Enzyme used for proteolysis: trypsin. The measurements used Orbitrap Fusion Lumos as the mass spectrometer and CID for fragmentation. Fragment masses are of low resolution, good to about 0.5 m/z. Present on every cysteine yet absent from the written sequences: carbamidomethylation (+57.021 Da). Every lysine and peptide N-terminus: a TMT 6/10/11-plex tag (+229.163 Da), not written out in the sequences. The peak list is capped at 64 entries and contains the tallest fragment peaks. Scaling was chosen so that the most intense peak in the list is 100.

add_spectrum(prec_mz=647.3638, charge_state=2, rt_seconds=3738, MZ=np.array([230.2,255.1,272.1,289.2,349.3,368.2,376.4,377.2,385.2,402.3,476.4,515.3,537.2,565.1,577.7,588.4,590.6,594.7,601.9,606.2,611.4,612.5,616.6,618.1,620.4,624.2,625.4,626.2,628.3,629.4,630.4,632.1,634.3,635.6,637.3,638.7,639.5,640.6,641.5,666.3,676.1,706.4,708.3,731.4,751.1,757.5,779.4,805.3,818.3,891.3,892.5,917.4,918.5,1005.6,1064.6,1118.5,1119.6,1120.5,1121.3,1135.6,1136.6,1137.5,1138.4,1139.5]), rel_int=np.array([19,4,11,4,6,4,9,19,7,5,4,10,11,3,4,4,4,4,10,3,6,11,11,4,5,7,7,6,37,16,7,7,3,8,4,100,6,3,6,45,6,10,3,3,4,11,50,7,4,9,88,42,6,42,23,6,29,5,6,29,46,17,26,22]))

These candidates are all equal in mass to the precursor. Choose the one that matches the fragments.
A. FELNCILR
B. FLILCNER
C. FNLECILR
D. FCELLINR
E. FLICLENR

FCELLINR (D). Matched ions (b and y): 3 for A, 5 for B, 4 for C, 13 for D and 6 for E.

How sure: very high, 99%
Peak annotations:
638.7 → parent-H2O²⁺
892.5 → b5
779.4 → b4
666.3 → b3
917.4 → y7
1005.6 → b6
628.3 → y5
1119.6 → b7
377.2 → b1
629.4 → y5+i
757.5 → y6
537.2 → b2
272.1 → y2-NH3
515.3 → y4
385.2 → y3-NH3
349.3 → a1
918.5 → y7+i
611.4 → y5-NH3
1120.5 → b7+i
402.3 → y3
289.2 → y2